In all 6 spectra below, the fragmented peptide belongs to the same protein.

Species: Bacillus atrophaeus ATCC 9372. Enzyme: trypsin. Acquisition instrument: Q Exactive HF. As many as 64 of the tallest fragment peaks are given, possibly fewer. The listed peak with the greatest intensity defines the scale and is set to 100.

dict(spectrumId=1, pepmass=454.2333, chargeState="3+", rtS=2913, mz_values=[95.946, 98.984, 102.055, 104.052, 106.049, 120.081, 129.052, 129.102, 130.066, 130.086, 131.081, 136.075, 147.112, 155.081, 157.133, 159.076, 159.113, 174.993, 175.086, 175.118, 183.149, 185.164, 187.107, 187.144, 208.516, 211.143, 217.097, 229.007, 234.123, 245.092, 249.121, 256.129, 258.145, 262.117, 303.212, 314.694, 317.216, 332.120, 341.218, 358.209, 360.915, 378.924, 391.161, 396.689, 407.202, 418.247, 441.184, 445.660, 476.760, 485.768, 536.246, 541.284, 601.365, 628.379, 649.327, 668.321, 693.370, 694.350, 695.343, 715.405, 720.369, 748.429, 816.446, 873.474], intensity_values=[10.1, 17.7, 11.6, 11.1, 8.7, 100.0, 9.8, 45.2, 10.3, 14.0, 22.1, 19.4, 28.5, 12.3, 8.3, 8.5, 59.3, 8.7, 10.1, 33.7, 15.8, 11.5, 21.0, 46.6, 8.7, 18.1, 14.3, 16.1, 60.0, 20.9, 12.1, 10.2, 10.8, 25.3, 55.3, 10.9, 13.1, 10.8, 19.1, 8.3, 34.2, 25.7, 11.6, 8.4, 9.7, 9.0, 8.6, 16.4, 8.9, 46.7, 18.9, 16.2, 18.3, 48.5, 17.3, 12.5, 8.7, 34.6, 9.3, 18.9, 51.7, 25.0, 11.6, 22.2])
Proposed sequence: NFEPGTSPLDKR
Estimated confidence: 0.99
Next best: -
Peak identities: 120.081 (imm F), 234.123 (a_2), 303.212 (y_2), 628.379 (y_5), 485.768 (y_9++), 175.118 (y_1), 262.117 (b_2), 873.474 (y_8), 245.092 (b_2-NH3), 715.405 (y_6), 541.284 (y_10-H2O++), 391.161 (b_3), 816.446 (y_7), 102.055 (imm E), 314.694 (y_5++), 256.129 (internal-PGT), 418.247 (y_3), 476.760 (y_9-H2O++), 358.209 (y_6++)
Likely interfering peptide: SVAIEMTR, charge 2, m/z 453.74; its peaks: 187.107 (b_2), 258.145 (b_3), 536.246 (y_4), 649.327 (y_5), 720.369 (y_6)

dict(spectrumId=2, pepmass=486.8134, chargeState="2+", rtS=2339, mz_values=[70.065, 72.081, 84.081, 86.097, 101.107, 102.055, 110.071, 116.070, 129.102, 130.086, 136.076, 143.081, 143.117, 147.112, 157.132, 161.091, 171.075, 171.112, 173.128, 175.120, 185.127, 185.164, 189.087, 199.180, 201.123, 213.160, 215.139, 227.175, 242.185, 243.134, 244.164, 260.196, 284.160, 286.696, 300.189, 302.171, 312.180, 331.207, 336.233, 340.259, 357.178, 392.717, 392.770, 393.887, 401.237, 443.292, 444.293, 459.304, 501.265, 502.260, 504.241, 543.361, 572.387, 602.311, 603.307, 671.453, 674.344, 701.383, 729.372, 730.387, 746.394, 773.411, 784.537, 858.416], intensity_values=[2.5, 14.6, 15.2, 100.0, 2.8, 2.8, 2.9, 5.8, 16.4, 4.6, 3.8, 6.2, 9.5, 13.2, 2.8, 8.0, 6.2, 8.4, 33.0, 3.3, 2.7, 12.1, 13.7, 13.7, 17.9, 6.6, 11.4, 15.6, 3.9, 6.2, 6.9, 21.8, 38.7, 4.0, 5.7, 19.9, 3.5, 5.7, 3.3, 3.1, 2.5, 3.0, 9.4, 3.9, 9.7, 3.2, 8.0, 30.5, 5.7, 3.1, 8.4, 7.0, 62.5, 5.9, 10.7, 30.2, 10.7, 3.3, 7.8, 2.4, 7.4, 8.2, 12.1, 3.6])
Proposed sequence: STLVIGVRK
Estimated confidence: 0.99
Next best: -
Peak identities: 86.097 (imm L/I), 572.387 (y_5), 284.160 (b_3-H2O), 459.304 (y_4), 671.453 (y_6), 302.171 (b_3), 129.102 (y_1-H2O), 84.081 (imm K-NH3), 72.081 (imm V), 189.087 (b_2), 147.112 (y_1), 784.537 (y_7), 185.164 (internal-LV-CO), 215.139 (internal-TL), 401.237 (b_4), 143.117 (internal-IG-CO), 392.770 (y_7++), 171.112 (internal-IG), 161.091 (a_2), 213.160 (internal-LV), 171.075 (b_2-H2O), 130.086 (y_1-NH3), 286.696 (y_5++), 336.233 (y_6++), 443.292 (y_8++), 101.107 (imm K)
Likely interfering peptide: SIVAVGNDAK, charge 2, m/z 487.27; its peaks: 201.123 (b_2), 300.189 (b_3), 504.241 (y_5), 603.307 (y_6), 674.344 (y_7), 773.411 (y_8)

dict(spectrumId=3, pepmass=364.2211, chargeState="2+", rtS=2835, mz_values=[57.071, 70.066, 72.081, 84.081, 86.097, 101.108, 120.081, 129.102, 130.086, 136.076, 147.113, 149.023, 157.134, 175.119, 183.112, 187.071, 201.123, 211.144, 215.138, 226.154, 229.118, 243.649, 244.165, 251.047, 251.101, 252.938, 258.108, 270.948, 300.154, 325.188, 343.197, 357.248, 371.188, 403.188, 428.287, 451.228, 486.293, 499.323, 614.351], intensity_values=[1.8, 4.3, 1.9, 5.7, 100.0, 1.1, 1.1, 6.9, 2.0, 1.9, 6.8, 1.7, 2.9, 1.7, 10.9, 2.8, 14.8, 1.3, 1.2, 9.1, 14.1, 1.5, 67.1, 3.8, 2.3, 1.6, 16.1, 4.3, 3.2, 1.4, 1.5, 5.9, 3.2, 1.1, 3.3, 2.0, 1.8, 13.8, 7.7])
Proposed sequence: LDAALPK
Estimated confidence: 0.99
Next best: -
Peak identities: 86.097 (imm L/I), 244.165 (y_2), 258.108 (internal-DAA), 201.123 (a_2), 229.118 (b_2), 499.323 (y_5), 226.154 (y_2-H2O), 614.351 (y_6), 129.102 (y_1-H2O), 147.113 (y_1), 357.248 (y_3), 84.081 (imm K-NH3), 70.066 (imm P), 428.287 (y_4), 300.154 (b_3), 371.188 (b_4), 187.071 (internal-DA), 130.086 (y_1-NH3), 343.197 (a_4), 211.144 (internal-LP), 101.108 (imm K)

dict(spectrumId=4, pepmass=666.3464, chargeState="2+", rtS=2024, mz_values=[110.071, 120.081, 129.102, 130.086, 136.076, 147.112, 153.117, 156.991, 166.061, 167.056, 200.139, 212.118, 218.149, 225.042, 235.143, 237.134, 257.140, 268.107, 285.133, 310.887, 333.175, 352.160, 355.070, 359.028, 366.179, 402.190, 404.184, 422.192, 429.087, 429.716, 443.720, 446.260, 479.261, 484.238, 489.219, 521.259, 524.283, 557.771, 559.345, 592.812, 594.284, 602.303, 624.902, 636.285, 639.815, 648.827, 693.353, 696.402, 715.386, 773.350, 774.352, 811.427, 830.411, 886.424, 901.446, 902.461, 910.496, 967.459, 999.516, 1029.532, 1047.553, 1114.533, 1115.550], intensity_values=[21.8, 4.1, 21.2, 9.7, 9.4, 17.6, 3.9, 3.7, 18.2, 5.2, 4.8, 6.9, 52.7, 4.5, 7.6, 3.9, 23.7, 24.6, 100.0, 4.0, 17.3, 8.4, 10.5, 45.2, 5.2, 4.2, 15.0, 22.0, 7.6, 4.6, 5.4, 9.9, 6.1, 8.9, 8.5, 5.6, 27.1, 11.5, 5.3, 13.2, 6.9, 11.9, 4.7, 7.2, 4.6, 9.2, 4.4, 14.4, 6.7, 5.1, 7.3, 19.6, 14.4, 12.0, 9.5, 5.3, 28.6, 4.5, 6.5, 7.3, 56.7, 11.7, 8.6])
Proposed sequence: FHHVDHLLDAK
Estimated confidence: 0.99
Next best: -
Peak identities: 285.133 (b_2), 1047.553 (y_9), 218.149 (y_2), 910.496 (y_8), 524.283 (y_9++), 257.140 (a_2), 422.192 (b_3), 110.071 (imm H), 129.102 (y_1-H2O), 811.427 (y_7), 147.112 (y_1), 333.175 (y_3), 404.184 (b_3-H2O), 696.402 (y_6), 592.812 (y_10++), 886.424 (b_7), 1114.533 (b_9), 557.771 (b_9++), 446.260 (y_4), 130.086 (y_1-NH3), 489.219 (internal-HHVD), 352.160 (internal-HVD), 1029.532 (y_9-H2O), 636.285 (b_5), 999.516 (b_8), 479.261 (internal-DHLL), 521.259 (b_4), 443.720 (b_7++), 559.345 (y_5), 773.350 (b_6), 200.139 (y_2-H2O), 120.081 (imm F), 237.134 (internal-HV)

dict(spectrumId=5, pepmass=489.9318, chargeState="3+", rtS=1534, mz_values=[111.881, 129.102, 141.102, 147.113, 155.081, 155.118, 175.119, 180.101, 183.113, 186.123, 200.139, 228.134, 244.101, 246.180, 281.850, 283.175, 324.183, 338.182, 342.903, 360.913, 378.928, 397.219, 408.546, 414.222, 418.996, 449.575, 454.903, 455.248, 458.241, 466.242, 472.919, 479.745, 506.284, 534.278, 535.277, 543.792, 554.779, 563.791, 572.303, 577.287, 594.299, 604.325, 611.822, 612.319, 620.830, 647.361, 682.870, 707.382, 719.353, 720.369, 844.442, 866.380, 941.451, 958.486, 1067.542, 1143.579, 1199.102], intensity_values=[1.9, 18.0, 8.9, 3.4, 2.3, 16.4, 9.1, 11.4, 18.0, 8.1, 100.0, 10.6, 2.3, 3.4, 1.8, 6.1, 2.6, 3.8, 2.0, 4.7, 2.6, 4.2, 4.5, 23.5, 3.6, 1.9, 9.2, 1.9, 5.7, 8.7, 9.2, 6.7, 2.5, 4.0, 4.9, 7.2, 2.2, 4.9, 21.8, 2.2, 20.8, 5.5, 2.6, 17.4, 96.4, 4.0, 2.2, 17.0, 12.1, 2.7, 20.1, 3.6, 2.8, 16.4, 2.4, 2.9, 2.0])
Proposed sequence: NIPGKNHLQQYR
Estimated confidence: 0.99
Next best: -
Peak identities: 200.139 (a_2), 620.830 (y_10++), 414.222 (y_10+++), 572.303 (y_9++), 594.299 (y_4), 844.442 (y_6), 612.319 (y_10-NH3++), 707.382 (y_5), 958.486 (y_7), 228.134 (b_2), 175.119 (y_1), 466.242 (y_3), 186.123 (internal-GK), 543.792 (y_8++), 479.745 (y_7++), 283.175 (internal-PGK), 535.277 (y_8-NH3++), 563.791 (y_9-NH3++), 397.219 (internal-PGKN), 534.278 (internal-PGKNH), 647.361 (internal-PGKNHL), 338.182 (y_2), 941.451 (y_7-NH3), 155.081 (internal-PG)

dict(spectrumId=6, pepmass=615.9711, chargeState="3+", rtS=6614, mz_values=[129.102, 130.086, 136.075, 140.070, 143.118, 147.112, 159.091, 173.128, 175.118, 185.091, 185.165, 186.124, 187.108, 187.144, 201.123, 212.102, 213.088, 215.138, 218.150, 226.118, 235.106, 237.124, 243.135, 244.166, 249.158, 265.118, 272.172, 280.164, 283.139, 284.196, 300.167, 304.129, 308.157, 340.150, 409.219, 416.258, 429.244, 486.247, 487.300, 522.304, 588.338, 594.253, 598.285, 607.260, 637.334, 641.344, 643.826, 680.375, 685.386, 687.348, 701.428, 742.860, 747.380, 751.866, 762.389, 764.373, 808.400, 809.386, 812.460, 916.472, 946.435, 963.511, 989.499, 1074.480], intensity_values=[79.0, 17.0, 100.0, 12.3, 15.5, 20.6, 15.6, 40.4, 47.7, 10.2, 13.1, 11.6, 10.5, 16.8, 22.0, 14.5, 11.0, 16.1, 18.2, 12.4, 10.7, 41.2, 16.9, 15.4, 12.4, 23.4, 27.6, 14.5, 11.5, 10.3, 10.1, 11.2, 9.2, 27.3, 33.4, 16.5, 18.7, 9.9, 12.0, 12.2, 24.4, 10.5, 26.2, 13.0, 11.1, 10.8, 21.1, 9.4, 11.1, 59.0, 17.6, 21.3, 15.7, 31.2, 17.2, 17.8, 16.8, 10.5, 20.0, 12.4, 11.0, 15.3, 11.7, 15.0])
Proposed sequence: ETLESYIDRYFPNAK
Estimated confidence: 0.99
Next best: -
Peak identities: 136.075 (imm Y), 129.102 (y_1-H2O), 687.348 (y_11++), 751.866 (y_12++), 201.123 (y_2-NH3), 742.860 (y_12-H2O++), 643.826 (y_10++), 147.112 (y_1), 429.244 (y_4), 218.150 (y_2), 130.086 (y_1-NH3), 808.400 (y_13++), 283.139 (internal-PNA), 213.088 (b_2-H2O)

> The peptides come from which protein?
Spore photoproduct lyase (BATR1942_04730, A0ABM5LVC8).

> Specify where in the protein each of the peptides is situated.
NIPGKNHLQQYR (47-58), STLVIGVRK (62-70), FHHVDHLLDAK (176-186), NFEPGTSPLDKR (205-216), LDAALPK (254-260), ETLESYIDRYFPNAK (323-337).

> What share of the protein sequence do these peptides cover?
Covered residues: 66/342 (19%).